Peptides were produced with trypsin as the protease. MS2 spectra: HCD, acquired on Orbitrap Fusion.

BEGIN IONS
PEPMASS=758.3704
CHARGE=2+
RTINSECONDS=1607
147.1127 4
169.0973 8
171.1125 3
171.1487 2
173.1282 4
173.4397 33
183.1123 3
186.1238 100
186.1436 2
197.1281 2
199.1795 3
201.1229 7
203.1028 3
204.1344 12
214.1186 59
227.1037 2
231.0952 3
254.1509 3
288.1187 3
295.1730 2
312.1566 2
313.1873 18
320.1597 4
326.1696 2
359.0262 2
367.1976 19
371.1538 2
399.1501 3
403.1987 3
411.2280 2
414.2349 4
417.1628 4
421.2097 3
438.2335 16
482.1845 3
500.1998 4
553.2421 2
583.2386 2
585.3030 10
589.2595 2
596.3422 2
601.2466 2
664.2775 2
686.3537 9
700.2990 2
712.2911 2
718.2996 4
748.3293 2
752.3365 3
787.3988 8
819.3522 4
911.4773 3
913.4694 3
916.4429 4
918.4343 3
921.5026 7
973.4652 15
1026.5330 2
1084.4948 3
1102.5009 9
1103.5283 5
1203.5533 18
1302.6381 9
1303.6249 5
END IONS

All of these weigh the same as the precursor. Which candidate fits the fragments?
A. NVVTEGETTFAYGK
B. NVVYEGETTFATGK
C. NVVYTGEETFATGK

Select A (NVVTEGETTFAYGK).

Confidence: 99%
Identified fragments: 147.1127 is y1, 173.1282 is internal VT-CO, 183.1123 is internal VT-H2O, 186.1238 is a2, 201.1229 is internal VT, 203.1028 is internal TT, 204.1344 is y2, 214.1186 is b2, 288.1187 is internal TEG, 295.1730 is b3-H2O, 313.1873 is b3, 320.1597 is internal TFA, 367.1976 is y3, 414.2349 is b4, 417.1628 is internal TEGE, 421.2097 is y4-NH3, 438.2335 is y4, 585.3030 is y5, 686.3537 is y6, 787.3988 is y7, 916.4429 is y8, 973.4652 is y9, 1084.4948 is y10-H2O, 1102.5009 is y10, 1203.5533 is y11